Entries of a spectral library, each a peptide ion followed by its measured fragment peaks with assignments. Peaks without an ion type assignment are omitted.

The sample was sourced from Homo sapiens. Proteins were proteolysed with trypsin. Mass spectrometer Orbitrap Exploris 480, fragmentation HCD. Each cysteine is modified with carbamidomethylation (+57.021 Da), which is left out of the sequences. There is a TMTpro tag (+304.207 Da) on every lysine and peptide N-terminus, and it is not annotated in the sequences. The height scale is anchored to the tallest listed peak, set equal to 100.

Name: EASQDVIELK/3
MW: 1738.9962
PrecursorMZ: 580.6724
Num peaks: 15
305.214 35 cleaved tag
331.124 7 internal-SQD
406.263 6 a1
434.257 21 b1
451.320 77 y1
505.294 35 b2
564.403 37 y2
574.316 10 b3-H2O
592.326 18 b3
675.436 7 y3-H2O
693.446 27 y3
720.379 14 b4
806.532 11 y4
835.411 100 b5
934.479 23 b6
Est. probability: 99%

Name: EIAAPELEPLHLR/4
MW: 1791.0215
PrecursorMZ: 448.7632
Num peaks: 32
110.071 100 imm. H
141.102 6 internal-AP-CO
158.092 5 y1-NH3
169.097 5 internal-AP
175.119 44 y1
199.108 46 internal-PE-CO
213.134 11 y3^2
215.139 24 internal-EL-CO
227.103 64 internal-PE
243.134 9 internal-EL
251.150 10 internal-LH
288.203 18 y2
305.215 34 cleaved tag
318.203 19 y5^2
340.187 17 internal-PEL
348.202 6 internal-PLH
368.544 10 y9^3
373.719 7 y6-H2O^2
406.262 18 a1
425.262 24 y3
434.257 93 b1
469.228 9 internal-PELE
519.345 9 a2
538.349 15 y4
547.341 75 b2
590.383 8 a3
618.378 72 b3
635.399 78 y5
689.416 9 b4
764.443 21 y6
877.525 30 y7
1006.569 19 y8
Est. probability: 99%

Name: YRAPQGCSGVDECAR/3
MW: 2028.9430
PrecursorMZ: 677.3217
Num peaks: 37
112.087 16 imm. R-NH3
136.076 8 imm. Y
157.108 6 y1-H2O
158.092 18 y1-NH3
175.119 59 y1
204.080 5 internal-CA-CO
226.118 10 internal-PQ
229.129 11 y2-NH3
232.075 6 internal-CA
245.077 5 internal-DE
246.156 12 y2
312.693 15 b2^2
339.698 8 b3-NH3^2
389.160 12 y3-NH3
406.186 30 y3
468.280 7 b1
517.218 6 y4-H2O
535.229 100 y4
569.293 6 b7^2
607.352 21 b2-NH3
633.229 5 y5-NH3
641.320 23 b9^2
650.256 16 y5
668.275 6 y12^2
690.854 9 b10^2
748.367 40 b11^2
749.323 5 y6
806.345 21 y7
812.889 11 b12^2
893.375 22 y8
1053.407 9 y9
1110.430 33 y10
1221.462 9 y11-NH3
1238.485 6 y11
1335.541 45 y12
1406.578 23 y13
1545.651 5 y14-NH3
Est. probability: 99%

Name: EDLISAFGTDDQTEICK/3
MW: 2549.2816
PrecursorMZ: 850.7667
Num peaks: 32
120.081 52 imm. F
159.076 9 internal-SA
191.118 8 internal-AF-CO
205.097 6 internal-FG
213.087 10 internal-TE-H2O
217.082 7 internal-TD
219.113 12 internal-AF
231.097 9 internal-TE
244.093 9 internal-DQ
305.214 20 cleaved tag
306.145 6 internal-SAF
306.179 6 y2^2
389.130 6 internal-GTDD
421.172 6 internal-FGTD
434.257 12 b1
451.320 61 y1
549.284 52 b2
611.351 100 y2
634.374 8 a3
662.368 87 b3
724.435 33 y3
747.457 9 a4
775.452 55 b4
844.473 30 b5-H2O
853.478 15 y4
862.484 36 b5
915.510 26 b6-H2O
933.522 40 b6
954.525 15 y5
1052.597 7 a7
1080.590 20 b7
1137.614 8 b8
Est. probability: 99%